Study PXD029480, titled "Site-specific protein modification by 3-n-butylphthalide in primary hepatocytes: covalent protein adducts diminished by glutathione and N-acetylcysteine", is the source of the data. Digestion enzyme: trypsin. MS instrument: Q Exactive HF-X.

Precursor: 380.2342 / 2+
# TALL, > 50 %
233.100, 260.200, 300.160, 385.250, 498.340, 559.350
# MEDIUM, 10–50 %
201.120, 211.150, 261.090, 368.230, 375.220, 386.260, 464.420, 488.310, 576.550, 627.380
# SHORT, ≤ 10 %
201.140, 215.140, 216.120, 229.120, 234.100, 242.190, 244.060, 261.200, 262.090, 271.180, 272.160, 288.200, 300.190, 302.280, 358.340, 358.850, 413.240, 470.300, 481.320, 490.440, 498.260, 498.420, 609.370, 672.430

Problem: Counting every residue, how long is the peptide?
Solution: Residue count: 7.

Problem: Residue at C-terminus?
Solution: That is lysine (K).

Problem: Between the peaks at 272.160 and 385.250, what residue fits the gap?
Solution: Spacing 113.090 -> leucine or isoleucine (L/I), residue mass 113.084.

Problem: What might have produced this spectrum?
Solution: SLALDLK
ID confidence: 95%

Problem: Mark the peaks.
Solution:
559.350 y5
385.250 b4
260.200 y2
201.120 b2
375.220 y3
488.310 y4
413.240 internal LALD
229.120 internal LD
272.160 b3
672.430 y6
470.300 y4-H2O

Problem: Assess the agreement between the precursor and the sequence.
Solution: The expected m/z is 380.2342, making the error +0.1 ppm.